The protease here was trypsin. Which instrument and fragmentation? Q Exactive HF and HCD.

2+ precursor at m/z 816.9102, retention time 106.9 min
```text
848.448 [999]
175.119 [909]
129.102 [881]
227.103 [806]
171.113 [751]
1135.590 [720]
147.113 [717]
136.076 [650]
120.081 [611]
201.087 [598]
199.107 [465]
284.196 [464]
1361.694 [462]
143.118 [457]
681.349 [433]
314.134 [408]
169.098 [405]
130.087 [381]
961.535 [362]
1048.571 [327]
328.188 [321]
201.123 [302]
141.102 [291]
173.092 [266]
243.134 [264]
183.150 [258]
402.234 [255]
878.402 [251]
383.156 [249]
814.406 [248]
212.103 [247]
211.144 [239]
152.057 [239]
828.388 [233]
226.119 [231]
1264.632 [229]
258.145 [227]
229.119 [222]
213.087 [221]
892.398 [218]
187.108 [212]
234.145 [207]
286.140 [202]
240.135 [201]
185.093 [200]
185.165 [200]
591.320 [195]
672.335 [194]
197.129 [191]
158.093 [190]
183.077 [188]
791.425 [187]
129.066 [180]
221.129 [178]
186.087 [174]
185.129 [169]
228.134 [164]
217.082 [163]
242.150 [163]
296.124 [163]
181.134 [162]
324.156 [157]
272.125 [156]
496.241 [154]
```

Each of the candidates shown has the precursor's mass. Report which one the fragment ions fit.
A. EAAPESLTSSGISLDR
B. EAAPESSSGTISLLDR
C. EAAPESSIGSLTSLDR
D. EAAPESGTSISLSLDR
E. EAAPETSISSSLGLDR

C, which is EAAPESSIGSLTSLDR.

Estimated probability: 0.99
Identified fragments: 848.448 = y8, 175.119 = y1, 1135.590 = y11, 201.087 = b2, 1361.694 = y13, 681.349 = y13^2, 314.134 = internal-PES, 961.535 = y9, 1048.571 = y10, 173.092 = a2, 1264.632 = y12, 258.145 = internal-SIG, 240.135 = internal-AAP, 591.320 = y5, 158.093 = y1-NH3, 183.077 = b2-H2O, 791.425 = y7, 296.124 = internal-PES-H2O, 272.125 = b3